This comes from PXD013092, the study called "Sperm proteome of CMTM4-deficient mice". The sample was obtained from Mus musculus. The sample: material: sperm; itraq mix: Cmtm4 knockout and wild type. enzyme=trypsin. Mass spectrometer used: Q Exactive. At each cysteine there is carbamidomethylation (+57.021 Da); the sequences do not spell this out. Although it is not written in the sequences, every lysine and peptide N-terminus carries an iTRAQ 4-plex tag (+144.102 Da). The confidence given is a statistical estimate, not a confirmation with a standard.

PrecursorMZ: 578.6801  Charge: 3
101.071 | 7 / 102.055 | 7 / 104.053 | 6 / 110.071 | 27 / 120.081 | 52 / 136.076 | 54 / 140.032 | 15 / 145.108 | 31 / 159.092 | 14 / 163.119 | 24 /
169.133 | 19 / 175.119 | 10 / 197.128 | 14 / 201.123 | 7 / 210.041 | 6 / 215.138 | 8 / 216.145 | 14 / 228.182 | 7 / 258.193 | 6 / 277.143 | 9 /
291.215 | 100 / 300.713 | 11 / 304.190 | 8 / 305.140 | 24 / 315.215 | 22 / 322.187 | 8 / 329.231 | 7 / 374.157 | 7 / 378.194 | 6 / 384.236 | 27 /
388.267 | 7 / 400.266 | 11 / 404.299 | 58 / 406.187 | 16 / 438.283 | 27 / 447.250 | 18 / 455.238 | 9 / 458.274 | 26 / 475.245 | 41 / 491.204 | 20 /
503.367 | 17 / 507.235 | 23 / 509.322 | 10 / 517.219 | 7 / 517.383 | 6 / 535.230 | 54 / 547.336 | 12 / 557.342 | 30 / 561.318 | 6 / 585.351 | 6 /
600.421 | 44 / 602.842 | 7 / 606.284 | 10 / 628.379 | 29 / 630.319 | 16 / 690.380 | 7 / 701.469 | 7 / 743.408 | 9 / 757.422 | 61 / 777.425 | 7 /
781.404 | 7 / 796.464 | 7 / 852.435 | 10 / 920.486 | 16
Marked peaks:
y(1) +K: 291.22
y(2) +L: 404.30
y(3) +V: 503.37
y(4) +P: 600.42
y(4)++: 300.71
y(5) +T: 701.47
b(1) +A: 216.15
b(2) +L: 329.23
b(3) +E: 458.27
b(4) +V: 557.34
b(5) +A: 628.38
b(6) +E: 757.42
b(7) +Y: 920.49
imm. E: 102.06
imm. Y: 136.08
intact tag: 145.11
Possible sequences: {"ALEVAEYLTPVLK": "99%"}
Calculated monoisotopic mass: 1733.0219 Da
Precursor error: -2.0 ppm
Backbone bonds with an ion: 12 of 12
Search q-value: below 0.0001
From protein: Ubiquitin-like-conjugating enzyme ATG3 (Atg3, Q9CPX6)
Neutral mass: 1733.018 Da
Residues whose order the peaks leave open: none